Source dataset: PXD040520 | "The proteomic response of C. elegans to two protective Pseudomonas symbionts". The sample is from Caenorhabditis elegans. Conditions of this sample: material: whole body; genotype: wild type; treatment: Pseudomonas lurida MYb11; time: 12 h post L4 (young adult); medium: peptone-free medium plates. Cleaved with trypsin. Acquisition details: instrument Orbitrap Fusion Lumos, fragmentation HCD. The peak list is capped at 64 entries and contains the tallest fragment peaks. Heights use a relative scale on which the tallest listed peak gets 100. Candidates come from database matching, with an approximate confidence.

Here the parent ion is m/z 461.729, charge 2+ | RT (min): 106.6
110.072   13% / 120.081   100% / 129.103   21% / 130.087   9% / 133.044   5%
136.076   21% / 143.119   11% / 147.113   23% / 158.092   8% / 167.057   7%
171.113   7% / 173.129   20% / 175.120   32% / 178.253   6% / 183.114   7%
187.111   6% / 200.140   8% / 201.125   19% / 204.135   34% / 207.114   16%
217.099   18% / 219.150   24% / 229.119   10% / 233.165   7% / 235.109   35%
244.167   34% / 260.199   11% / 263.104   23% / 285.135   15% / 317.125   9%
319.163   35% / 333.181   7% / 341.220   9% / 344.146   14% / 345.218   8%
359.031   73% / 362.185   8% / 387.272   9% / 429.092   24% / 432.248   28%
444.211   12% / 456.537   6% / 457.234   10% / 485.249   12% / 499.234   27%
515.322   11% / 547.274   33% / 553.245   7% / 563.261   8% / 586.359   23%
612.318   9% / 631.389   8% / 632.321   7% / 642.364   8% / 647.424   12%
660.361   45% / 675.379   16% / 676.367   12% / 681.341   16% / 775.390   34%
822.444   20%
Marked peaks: 147.113 -> y1; 204.135 -> y2; 319.163 -> y3; 432.248 -> y4; 547.274 -> y5; 660.361 -> y6; 775.390 -> y7; 263.104 -> b2; 129.103 -> y1-H2O; 130.087 -> y1-NH3; 187.111 -> y2-NH3; 235.109 -> a2; 344.146 -> internal DLD; 457.234 -> internal DLDL; 120.081 -> immonium F
Plausible peptides:
1) FDLDLDGK (secure, 99%)
Modified residues: none
Explained intensity: 41%
Cleavages seen: 7 of 7
Source protein: Twitchin (unc-22, Q23551)
Position in protein: 4447-4454
Protein's organism: Caenorhabditis elegans
Observed mass: 921.443 Da
Residues the ladder does not order: none